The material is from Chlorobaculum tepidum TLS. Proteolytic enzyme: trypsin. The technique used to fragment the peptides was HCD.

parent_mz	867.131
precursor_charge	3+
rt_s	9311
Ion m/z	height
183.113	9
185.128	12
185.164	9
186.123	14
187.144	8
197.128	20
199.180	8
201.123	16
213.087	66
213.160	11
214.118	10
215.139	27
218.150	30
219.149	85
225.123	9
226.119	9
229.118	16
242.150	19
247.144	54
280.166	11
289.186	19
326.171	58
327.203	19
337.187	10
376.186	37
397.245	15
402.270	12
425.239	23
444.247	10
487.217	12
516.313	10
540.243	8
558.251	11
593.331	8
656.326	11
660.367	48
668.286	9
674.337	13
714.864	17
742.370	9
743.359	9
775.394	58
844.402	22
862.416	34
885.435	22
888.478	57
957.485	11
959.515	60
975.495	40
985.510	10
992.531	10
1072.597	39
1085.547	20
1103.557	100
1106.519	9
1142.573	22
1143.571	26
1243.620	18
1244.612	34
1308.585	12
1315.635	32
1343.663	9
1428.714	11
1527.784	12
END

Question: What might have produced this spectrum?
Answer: KSDLTESTLQPDLVLAIDGSNLAAK [almost certain, 99%]

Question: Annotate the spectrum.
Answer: 185.128 internal-LA; 185.164 internal-LV-CO; 187.144 internal-LT-CO; 197.128 internal-LT-H2O; 201.123 y2-NH3; 213.087 internal-PD; 213.160 internal-LV; 215.139 internal-LT; 218.150 y2; 226.119 internal-QP; 229.118 internal-DL; 242.150 internal-LQ; 289.186 y3; 326.171 internal-PDL; 402.270 y4; 425.239 internal-PDLV; 444.247 b4; 516.313 y5; 656.326 b6-H2O; 660.367 y7; 674.337 b6; 714.864 b13²⁺; 743.359 b7-H2O; 775.394 y8; 844.402 b8-H2O; 862.416 b8; 888.478 y9; 957.485 b9-H2O; 959.515 y10; 975.495 b9; 1072.597 y11; 1085.547 b10-H2O; 1103.557 b10; 1315.635 b12; 1428.714 b13; 1527.784 b14